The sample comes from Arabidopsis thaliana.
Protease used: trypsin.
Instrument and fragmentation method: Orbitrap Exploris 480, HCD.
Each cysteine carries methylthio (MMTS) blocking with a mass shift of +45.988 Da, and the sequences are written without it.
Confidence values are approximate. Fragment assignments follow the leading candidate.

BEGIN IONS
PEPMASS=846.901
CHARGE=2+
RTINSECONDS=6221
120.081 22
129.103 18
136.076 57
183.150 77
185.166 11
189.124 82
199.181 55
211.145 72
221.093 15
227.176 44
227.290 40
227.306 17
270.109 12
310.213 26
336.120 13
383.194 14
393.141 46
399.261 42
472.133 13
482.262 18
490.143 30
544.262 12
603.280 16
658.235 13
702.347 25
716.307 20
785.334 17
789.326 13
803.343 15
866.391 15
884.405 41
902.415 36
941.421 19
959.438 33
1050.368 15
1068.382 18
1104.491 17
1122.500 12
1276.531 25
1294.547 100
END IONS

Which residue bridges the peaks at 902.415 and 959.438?
The two peaks differ by 57.023; this matches glycine (G), residue mass 57.021.

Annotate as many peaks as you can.
189.124  y2
399.261  y4
227.176  b2
544.262  b5
716.307  b7
803.343  b8
902.415  b9
959.438  b10
1122.500  b11
1294.547  b13
785.334  b8-H2O
884.405  b9-H2O
941.421  b10-H2O
1104.491  b11-H2O
1276.531  b13-H2O
199.181  a2
183.150  internal PL-CO
211.145  internal PL
221.093  internal GY
270.109  internal GDP
310.213  internal PLV
336.120  internal YGD
383.194  internal GDPL
393.141  internal GYGD
136.076  imm Y

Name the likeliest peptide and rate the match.
LLSDDGDSVGYGDPLVA [99%]

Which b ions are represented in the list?
b2, b5, b7, b8, b9, b10, b11 and b13.

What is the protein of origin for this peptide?
tRNA (guanine(37)-N1)-methyltransferase (AT9943_LOCUS13765, A0A7G2ERT9), residues 743 to 759; the same sequence is also encoded elsewhere (other genes: 2).

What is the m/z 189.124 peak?
That's y2 at m/z 189.124, in other words the last 2 residues (VA), charge 1+.